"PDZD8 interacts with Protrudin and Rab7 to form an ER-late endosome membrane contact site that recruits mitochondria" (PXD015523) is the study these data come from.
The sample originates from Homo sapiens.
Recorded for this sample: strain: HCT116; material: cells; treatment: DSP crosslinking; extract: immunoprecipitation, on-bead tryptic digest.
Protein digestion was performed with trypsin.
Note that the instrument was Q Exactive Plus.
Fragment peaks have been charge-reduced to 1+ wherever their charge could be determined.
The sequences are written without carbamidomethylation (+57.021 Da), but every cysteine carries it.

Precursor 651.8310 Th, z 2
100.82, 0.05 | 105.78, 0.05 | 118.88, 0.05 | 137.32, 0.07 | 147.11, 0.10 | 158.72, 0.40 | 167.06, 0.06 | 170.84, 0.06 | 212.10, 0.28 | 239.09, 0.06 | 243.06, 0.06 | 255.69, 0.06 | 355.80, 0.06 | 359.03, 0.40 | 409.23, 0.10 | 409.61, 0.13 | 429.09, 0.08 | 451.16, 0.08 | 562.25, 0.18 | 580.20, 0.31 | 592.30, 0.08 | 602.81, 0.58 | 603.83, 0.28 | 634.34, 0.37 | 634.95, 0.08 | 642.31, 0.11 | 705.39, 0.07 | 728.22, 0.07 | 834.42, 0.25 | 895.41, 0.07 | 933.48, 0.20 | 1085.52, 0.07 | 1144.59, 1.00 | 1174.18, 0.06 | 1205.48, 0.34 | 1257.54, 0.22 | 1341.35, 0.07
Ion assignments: 409.23 y3 +PHR, 634.34 y5 +PQ, 705.39 y6 +A, 834.42 y7 +E, 933.48 y8 +V, 1144.59 y10 +PN
Proposed peptides:
* ASPNVEAPQPHR (confident)
Modified residues: none
Monoisotopic mass: 1301.6476 Da
Error: -0.2 ppm
Protein: Lipopolysaccharide-responsive and beige-like anchor protein (LRBA, P50851)
Residues: 1260-1271
Taxon: Homo sapiens
Observed mass: 1301.647 Da